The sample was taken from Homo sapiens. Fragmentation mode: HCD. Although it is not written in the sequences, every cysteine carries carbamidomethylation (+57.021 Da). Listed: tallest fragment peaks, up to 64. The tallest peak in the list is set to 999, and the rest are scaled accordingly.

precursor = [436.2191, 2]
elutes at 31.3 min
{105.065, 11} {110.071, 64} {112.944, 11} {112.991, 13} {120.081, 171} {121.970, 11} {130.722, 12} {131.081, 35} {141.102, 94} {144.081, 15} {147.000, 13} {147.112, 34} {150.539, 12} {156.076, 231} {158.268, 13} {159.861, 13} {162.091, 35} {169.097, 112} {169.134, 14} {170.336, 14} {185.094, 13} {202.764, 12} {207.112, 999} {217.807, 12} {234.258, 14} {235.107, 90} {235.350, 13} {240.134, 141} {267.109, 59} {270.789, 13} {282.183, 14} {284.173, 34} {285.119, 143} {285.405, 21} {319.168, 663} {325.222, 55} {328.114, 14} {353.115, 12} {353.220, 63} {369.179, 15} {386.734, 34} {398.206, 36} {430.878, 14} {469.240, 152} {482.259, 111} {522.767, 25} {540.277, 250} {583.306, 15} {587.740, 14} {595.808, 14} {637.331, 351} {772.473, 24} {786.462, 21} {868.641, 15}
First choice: SFPAAIEH (confidence 0.99)
Mods: none; Molecular formula: C40H58N10O12; Precursor mass error: +0.1 ppm; Explained intensity: 85%; Bond coverage: 6 of 7; Residues the ladder does not order: S1-F2
Assigned peaks: 156.076 [y1] | 285.119 [y2] | 398.206 [y3] | 469.240 [y4] | 540.277 [y5] | 637.331 [y6] | 319.168 [y6^2] | 235.107 [b2] | 267.109 [y2-18] | 207.112 [a2] | 141.102 [int(PA-28)] | 169.097 [int(PA)] | 240.134 [int(PAA)] | 353.220 [int(PAAI)] | 482.259 [int(PAAIE)] | 110.071 [Imm-H] | 120.081 [Imm-F]